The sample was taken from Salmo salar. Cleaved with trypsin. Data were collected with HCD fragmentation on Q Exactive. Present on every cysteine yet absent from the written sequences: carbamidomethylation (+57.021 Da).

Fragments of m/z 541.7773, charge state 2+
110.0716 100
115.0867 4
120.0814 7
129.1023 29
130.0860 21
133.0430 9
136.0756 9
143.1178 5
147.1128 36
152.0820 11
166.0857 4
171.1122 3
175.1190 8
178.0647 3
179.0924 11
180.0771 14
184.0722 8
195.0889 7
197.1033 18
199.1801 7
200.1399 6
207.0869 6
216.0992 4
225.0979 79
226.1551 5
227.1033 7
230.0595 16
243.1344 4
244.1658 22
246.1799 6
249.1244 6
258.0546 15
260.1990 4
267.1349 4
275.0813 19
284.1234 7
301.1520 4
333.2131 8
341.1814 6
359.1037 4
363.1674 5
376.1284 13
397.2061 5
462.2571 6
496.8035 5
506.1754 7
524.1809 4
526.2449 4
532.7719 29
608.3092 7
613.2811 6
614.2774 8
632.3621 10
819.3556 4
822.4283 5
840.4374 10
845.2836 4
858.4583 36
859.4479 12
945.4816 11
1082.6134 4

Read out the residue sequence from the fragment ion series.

Precursor record: m/z 541.7773 | charge 2+ | neutral mass 1081.540 Da.

The y series goes from the C-terminus, and its starting value is water plus a proton (19.018):
y1 147.1128: +128.0950 = K
y2 246.1799: +99.0671 = V
y3 333.2131: +87.0332 = S
y4 462.2571: +129.0440 = E
y6 632.3621: +170.1050 = tentatively A + V, or G + L/I, order unknown
y8 858.4583: +226.0962 = tentatively E + P, order unknown
y9 945.4816: +87.0233 = S
From: last y ion; to: whole peptide (MH+); difference: 137.07 = H

Putting the steps together: HS{226.0962}{170.1050}ESVK. This is not a full sequence.

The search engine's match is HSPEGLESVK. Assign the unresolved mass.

The gap of 226.0962 is PE, calculated 226.095.
The gap of 170.1050 is GL, calculated 170.106.
The whole peptide comes to 1081.540 Da, against 1081.540 measured.

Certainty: very strong, 99%
Peaks accounted for: 110.0716 is Imm-H, 129.1023 is y1-H2O, 130.0860 is y1-NH3, 143.1178 is internal GL-CO, 147.1128 is y1, 171.1122 is internal GL, 197.1033 is a2, 207.0869 is b2-H2O, 225.0979 is b2, 227.1033 is internal PE, 243.1344 is internal LE, 246.1799 is y2, 284.1234 is internal PEG, 333.2131 is y3, 397.2061 is internal PEGL, 462.2571 is y4, 532.7719 is prec-H2O++, 613.2811 is internal PEGLES, 632.3621 is y6, 819.3556 is b8-H2O, 840.4374 is y8-H2O, 858.4583 is y8, 945.4816 is y9